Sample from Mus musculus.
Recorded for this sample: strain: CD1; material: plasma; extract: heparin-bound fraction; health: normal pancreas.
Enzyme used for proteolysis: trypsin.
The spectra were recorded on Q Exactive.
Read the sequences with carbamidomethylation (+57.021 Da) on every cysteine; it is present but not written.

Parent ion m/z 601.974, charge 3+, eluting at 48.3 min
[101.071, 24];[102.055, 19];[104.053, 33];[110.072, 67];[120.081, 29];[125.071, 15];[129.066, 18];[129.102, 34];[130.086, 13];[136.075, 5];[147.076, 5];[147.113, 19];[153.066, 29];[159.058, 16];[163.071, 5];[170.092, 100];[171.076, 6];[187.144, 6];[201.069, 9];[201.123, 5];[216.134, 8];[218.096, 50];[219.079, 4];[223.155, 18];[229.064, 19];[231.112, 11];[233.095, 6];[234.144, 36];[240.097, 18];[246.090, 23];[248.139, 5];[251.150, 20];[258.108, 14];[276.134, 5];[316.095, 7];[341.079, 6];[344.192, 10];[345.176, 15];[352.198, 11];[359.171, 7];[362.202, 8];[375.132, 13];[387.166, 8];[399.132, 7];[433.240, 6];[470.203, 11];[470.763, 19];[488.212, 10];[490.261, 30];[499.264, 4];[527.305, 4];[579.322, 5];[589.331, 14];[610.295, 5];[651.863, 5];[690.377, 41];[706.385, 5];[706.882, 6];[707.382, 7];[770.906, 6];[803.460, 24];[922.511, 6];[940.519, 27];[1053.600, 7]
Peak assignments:
ion	m/z
y(1)	147.113
y(2)	234.144
y(3)	362.202
y(4)	433.240
y(5)	490.261
y(6)	589.331
y(7)	690.377
y(8)	803.460
y(9)	940.519
y(9)(2+)	470.763
y(10)	1053.600
y(10)(2+)	527.305
b(2)	246.090
b(3)	375.132
y(1)-H2O	129.102
y(1)-NH3	130.086
y(2)-H2O	216.134
y(3)-H2O	344.192
y(3)-NH3	345.176
y(9)-H2O	922.511
y(13)-H2O(2+)	706.385
y(13)-NH3(2+)	706.882
y(14)-H2O(2+)	770.906
b(2)-NH3	229.064
a(2)	218.096
internal GA	129.066
internal TV	201.123
internal IH-CO	223.155
internal EQ-H2O	240.097
internal QF-CO	248.139
internal IH	251.150
internal EQ	258.108
internal QF	276.134
internal TIH	352.198
internal FTIH	499.264
Q immonium	101.071
E immonium	102.055
M immonium	104.053
H immonium	110.072
F immonium	120.081
y(13)-NH3(2+) M+1	707.382
Proposed peptide: NMEQFTIHITVGAQSK
Estimated confidence: 99%
Alternative assignments: -
Modified residues: none | Calculated monoisotopic mass: 1802.8985 Da | Matched intensity: 72% | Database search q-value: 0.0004 | Protein match: Inter-alpha-trypsin inhibitor heavy chain H1 (Itih1, Q61702) | Taxon: Mus musculus